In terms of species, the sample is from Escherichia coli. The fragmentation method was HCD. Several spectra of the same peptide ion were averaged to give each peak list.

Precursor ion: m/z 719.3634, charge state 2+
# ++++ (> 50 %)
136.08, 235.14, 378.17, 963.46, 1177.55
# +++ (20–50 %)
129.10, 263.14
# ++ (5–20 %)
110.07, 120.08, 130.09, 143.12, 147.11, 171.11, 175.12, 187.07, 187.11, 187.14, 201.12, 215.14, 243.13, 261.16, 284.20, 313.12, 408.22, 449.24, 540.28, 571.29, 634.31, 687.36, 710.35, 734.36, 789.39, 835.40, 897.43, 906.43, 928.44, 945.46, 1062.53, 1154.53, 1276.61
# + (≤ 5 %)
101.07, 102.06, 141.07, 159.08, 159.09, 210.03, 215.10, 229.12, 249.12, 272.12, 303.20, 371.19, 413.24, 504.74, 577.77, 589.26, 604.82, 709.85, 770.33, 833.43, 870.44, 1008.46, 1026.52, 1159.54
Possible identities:
1. GILEQYGHKVM[+15.9949]F: 99%
Modified residues: oxidation on M11
Chemical formula: C66H100N16O18S
Matched intensity: 32%
Taxon: Escherichia coli
Annotated peaks: y2 313.12, y4 540.28, y6 734.36, y7 897.43, y9 1154.53, y9^2 577.77, y10^2 634.31, b2 171.11, b3 284.20, b4 413.24, y2-64 249.12, y7-64 833.43, y8-17 1008.46, y8-17^2 504.74, a2 143.12, parent-64^2 687.36, parent-18^2 710.35, int(LEQ) 371.19, imm Q 101.07, imm E 102.06, imm H 110.07, imm F 120.08, imm Y 136.08